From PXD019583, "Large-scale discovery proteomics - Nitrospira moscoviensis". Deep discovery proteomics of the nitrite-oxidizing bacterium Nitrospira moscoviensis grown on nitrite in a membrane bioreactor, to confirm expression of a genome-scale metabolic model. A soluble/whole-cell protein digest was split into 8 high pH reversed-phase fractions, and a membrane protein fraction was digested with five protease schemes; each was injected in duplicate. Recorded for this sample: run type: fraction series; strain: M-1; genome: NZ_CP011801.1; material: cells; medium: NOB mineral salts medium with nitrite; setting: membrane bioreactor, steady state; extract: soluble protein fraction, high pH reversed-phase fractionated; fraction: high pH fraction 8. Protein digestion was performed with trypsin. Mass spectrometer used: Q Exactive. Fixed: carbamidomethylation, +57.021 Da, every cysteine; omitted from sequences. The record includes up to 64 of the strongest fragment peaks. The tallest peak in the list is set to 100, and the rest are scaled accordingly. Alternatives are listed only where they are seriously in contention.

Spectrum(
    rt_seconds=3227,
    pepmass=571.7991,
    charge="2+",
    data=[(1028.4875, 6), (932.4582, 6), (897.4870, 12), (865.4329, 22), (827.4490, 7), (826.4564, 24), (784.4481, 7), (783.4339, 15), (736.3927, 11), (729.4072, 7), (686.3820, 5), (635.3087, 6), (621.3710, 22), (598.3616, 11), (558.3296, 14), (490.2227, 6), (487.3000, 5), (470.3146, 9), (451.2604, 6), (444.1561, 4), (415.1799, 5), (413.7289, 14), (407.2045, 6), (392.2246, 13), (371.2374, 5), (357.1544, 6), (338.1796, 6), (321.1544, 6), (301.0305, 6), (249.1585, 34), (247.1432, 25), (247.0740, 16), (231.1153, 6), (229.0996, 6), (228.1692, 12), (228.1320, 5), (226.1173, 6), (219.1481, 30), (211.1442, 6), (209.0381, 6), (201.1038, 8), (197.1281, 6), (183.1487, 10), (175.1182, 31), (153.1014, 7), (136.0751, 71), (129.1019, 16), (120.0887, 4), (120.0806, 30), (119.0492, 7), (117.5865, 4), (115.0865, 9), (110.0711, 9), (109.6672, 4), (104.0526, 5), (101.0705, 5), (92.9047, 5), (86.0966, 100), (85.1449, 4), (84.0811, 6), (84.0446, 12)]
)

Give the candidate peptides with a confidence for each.
MDLPQALAQR
Estimated confidence: 95%
Competing matches: none close

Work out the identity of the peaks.
- Q-NH3 immonium, 84.0446
- L/I immonium, 86.0966
- Q immonium, 101.0705
- M immonium, 104.0526
- y1, 175.1182
- b2, 247.0740
- y7²⁺, 392.2246
- y4, 487.3000
- y5, 558.3296
- y6, 686.3820
- y7, 783.4339

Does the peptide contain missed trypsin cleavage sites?
No, none.